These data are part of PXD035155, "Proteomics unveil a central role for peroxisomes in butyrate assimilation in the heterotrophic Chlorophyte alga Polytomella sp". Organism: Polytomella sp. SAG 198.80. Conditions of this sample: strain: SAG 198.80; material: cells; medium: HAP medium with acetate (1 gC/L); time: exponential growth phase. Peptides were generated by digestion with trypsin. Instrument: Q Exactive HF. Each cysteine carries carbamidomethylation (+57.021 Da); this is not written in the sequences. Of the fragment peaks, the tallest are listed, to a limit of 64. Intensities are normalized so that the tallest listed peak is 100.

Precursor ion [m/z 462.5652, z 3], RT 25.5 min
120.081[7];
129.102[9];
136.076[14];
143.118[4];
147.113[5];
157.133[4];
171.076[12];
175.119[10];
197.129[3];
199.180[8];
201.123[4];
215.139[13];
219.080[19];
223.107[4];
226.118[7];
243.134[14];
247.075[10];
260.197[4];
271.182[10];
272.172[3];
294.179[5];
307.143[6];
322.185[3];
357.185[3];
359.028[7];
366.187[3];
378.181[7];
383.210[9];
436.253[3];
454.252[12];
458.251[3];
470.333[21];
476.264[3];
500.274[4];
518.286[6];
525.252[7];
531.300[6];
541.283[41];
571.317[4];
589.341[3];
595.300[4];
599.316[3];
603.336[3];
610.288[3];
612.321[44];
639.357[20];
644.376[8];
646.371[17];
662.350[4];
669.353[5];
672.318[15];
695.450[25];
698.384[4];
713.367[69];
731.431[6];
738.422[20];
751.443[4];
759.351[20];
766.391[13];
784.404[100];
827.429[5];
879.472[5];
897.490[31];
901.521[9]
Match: DMLEIATASAHAR
Probability correct: 99%
Formula: C57H96N18O20S; Theoretical neutral mass: 1384.6769 Da; Mass error: -2.3 ppm; Intensity explained: 53%; Bonds covered: 9 of 12; Protein match: Uncharacterized protein (PPAR00522_LOCUS10826, A0A7S0UX72); Residues: 502-514; Measured neutral mass: 1384.674 Da; Order taken from the database: D1-M2, L3-E4, H11-A12
Peak identities:
175.119 y1
383.210 y3
454.252 y4
541.283 y5
612.321 y6
713.367 y7
357.185 y7^2+
784.404 y8
897.490 y9
247.075 b2
366.187 y3-17
595.300 y6-17
766.391 y8-18
879.472 y9-18
219.080 a2
215.139 int(LE-28)
243.134 int(LE)